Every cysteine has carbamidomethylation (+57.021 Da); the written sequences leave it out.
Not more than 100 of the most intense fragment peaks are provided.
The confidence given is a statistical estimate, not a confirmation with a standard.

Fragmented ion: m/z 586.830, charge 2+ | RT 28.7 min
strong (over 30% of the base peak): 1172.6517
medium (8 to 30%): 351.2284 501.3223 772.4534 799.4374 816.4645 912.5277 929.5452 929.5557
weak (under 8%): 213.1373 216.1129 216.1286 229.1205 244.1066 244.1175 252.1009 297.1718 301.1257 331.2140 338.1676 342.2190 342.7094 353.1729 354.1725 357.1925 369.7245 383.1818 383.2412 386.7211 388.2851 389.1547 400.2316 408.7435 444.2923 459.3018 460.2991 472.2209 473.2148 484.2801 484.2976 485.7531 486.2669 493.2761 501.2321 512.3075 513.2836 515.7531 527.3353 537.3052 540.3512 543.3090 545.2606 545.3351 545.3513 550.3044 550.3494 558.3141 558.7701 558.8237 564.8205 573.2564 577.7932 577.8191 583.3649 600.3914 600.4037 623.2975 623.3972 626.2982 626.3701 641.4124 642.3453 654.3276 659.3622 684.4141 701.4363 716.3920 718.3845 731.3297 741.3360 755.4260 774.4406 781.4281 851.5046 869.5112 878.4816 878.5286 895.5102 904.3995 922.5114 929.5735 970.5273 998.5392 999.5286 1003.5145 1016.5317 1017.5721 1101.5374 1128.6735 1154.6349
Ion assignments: 216.1129 a2; 244.1066 b2; 331.2140 y2; 342.2190 y6-H2O²⁺; 342.7094 y6-NH3²⁺; 351.2284 y6²⁺; 357.1925 b3; 400.2316 y7-NH3²⁺; 408.7435 y7²⁺; 472.2209 b4; 484.2976 y4-NH3; 501.3223 y4; 558.3141 y9²⁺; 573.2564 b5; 577.8191 parent-H2O²⁺; 583.3649 y5-NH3; 600.3914 y5; 654.3276 b6-H2O; 684.4141 y6-NH3; 701.4363 y6; 799.4374 y7-NH3; 816.4645 y7; 912.5277 y8-NH3; 929.5557 y8; 998.5392 b9; 1172.6517 parent
Proposed sequence: GWLDTVAVRR [near certain, 99%]
Formula: C52H85N17O14 | Monoisotopic mass: 1171.6462 Da | Bond coverage: 8 of 9 | Observed mass: 1171.645 Da | Residues whose order the peaks leave open: A7-V8

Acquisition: The study's record names Saccharomyces cerevisiae and Escherichia coli str. K-12 substr. W3110. For digestion, trypsin was used. Instrument used: Bruker Daltonics timsTOF series.